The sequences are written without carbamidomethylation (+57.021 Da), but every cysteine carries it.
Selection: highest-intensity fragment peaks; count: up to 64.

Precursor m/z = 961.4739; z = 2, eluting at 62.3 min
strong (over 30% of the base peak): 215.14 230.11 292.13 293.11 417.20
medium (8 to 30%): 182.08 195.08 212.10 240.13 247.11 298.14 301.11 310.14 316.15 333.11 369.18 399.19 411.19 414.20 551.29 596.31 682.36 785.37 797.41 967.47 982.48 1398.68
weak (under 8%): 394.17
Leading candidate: SDITPEAASILDNAITQY (prob. 90%)
Molecular formula: C83H132N20O32 | Calculated mass: 1920.9317 Da | Backbone bonds with an ion: 7 of 17 | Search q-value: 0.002 | Neutral mass: 1920.933 Da | Cleavage: one end was not made by the enzyme | Order not shown by the fragments: S1-I3, P5-A8, S9-A14
Assignments:
182.08 y1
212.10 TQ-18 internal
215.14 IT internal
230.11 TQ internal
292.13 y2-18
293.11 y2-17
298.14 b3-18
301.11 DNA internal
310.14 y2
316.15 b3
369.18 PEAA internal
394.17 y3-17
399.19 b4-18
411.19 y3
414.20 LDNA internal
417.20 b4
785.37 b8
967.47 b10-18
1398.68 b14

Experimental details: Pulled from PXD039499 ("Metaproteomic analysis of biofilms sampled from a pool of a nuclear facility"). Conditions of this sample: organism: biofilm bacterial community (Sphingomonas, Caulobacter, Acidovorax); material: biofilm scraped from pool wall; setting: storage pool for radioactive materials in a nuclear facility. Enzymatic digestion was performed using trypsin. Spectra from Q Exactive HF.